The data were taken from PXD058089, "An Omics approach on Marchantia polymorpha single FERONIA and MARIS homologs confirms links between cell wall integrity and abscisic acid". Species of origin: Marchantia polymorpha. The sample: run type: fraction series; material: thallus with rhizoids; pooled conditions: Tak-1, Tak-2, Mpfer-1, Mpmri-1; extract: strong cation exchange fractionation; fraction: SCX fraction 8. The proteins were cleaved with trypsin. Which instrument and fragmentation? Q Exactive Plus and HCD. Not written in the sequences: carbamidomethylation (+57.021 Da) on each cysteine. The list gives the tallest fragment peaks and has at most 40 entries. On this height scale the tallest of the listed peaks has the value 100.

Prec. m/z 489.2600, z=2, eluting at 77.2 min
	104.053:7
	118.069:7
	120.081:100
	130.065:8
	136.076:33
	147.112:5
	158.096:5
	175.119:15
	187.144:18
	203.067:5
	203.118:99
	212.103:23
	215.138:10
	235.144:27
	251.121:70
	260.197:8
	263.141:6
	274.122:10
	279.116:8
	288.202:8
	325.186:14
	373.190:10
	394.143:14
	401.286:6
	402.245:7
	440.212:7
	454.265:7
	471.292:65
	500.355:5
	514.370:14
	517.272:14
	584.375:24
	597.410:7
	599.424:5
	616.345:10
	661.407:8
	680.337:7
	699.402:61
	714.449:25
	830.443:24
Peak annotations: imm. F at 120.08; a2 at 251.12; y4 at 471.29; y6 at 699.40; y5 at 584.38; y7 at 830.44; PN internal at 212.10; b3 at 394.14; LPN internal at 325.19; b2 at 279.12; y2 at 260.20; y4-NH3 at 454.27; imm. M at 104.05; DLPN internal at 440.21; y1 at 147.11
First choice: FMDLPNIK (firm, 99%)
Monoisotopic mass: 976.5052 Da
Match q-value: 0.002
Observed mass: 976.505 Da
Stretches of unproven order: P5-N6